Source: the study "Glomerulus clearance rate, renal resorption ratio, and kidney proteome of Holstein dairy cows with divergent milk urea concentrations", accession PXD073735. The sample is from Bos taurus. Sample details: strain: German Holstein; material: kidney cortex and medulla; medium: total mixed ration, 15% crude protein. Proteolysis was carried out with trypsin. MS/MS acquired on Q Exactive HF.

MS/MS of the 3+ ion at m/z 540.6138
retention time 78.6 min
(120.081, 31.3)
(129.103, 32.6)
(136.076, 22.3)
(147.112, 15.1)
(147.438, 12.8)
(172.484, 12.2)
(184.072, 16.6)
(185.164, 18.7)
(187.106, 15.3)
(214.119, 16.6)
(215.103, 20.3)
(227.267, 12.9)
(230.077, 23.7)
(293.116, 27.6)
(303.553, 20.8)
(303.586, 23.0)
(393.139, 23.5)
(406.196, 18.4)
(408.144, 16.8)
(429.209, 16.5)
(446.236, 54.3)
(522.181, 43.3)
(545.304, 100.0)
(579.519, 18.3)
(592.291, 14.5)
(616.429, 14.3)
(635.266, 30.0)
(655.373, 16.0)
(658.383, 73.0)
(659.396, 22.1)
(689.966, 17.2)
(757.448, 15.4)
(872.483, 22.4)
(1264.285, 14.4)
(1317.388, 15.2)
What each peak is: 129.103 y1-H2O; 136.076 imm Y; 147.112 y1; 187.106 int. DV-CO; 214.119 int. VN; 215.103 int. DV; 230.077 b2; 393.139 b3; 406.196 int. YEL; 429.209 y4-NH3; 446.236 y4; 522.181 b4; 545.304 y5; 635.266 b5; 658.383 y6; 757.448 y7; 872.483 y8
Assignment: NDYELIDVLVNNAK [very high]
PTMs: none | Theoretical neutral mass: 1618.8203 Da | Mass error: -0.4 ppm | Backbone bonds with an ion: 10 of 13 | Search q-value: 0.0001